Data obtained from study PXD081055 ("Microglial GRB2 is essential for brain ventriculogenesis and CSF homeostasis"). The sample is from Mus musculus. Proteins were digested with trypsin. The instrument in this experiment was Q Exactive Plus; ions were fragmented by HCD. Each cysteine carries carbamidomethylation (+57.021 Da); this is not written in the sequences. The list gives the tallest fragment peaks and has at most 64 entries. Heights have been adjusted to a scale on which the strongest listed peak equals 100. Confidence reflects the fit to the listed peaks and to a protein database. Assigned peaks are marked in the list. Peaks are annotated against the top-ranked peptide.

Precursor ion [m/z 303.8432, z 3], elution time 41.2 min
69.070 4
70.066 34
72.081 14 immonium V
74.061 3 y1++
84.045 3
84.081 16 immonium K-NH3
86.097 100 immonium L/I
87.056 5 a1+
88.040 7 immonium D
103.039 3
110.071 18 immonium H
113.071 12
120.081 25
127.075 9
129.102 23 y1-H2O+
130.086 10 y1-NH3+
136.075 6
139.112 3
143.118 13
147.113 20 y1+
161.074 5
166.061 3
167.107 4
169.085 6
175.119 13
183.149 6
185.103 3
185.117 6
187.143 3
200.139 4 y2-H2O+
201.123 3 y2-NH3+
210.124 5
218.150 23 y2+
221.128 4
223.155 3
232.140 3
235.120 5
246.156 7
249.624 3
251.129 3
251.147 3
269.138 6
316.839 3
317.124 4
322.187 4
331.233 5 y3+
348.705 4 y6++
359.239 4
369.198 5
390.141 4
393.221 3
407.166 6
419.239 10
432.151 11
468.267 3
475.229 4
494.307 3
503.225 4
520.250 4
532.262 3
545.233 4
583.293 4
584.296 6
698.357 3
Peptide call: NVHDLLAK
Assignment confidence: confident, 98%
PTMs: none
Molecular formula: C40H68N12O12
Monoisotopic mass: 908.5080 Da
Mass error: -0.2 ppm
Cleavages seen: 4 of 7
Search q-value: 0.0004
Residues whose order the peaks leave open: N1-V2, H3-L5